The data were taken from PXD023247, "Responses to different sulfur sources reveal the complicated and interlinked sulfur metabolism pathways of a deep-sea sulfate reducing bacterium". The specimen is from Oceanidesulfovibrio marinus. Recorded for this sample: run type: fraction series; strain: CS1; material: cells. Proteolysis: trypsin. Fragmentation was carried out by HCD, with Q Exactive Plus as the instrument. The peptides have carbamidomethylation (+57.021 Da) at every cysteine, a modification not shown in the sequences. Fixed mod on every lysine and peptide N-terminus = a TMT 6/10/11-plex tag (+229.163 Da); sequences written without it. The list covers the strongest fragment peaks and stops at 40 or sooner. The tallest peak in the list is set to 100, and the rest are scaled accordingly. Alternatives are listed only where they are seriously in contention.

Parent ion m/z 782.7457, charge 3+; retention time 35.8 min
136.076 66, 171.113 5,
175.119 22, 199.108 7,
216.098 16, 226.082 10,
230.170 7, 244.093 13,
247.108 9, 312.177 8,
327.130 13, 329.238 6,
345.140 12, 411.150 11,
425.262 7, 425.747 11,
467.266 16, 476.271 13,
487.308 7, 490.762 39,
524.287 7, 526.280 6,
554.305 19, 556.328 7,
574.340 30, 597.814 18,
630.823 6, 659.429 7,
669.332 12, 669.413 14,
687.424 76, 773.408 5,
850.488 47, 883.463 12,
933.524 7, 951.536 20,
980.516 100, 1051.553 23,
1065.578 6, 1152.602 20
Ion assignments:
y1 175.12
y2 312.18
y3 425.26
y4 554.31
y5 669.33
y7 883.46
y8 980.52
y8^2+ 490.76
y9 1051.55
y9^2+ 526.28
y10 1152.60
b1 329.24
b3 487.31
b4 574.34
b5 687.42
b6 850.49
b7 951.54
b8 1065.58
b4-H2O 556.33
b5-H2O 669.41
b7-H2O 933.52
a5 659.43
int PT-CO 171.11
int PT 199.11
int TN 216.10
int NE-H2O 226.08
int NE 244.09
int TNE-H2O 327.13
int TNE 345.14
imm Y 136.08
cleaved tag 230.17
Likeliest peptide: VSASIYTNETAPTLDELHR (confidence 0.99)
Modifications: only the fixed ones
Formula: C99[13C]4H165N26[15N]O35
Bond coverage: 16 of 18
Precursor neutral mass: 2345.215 Da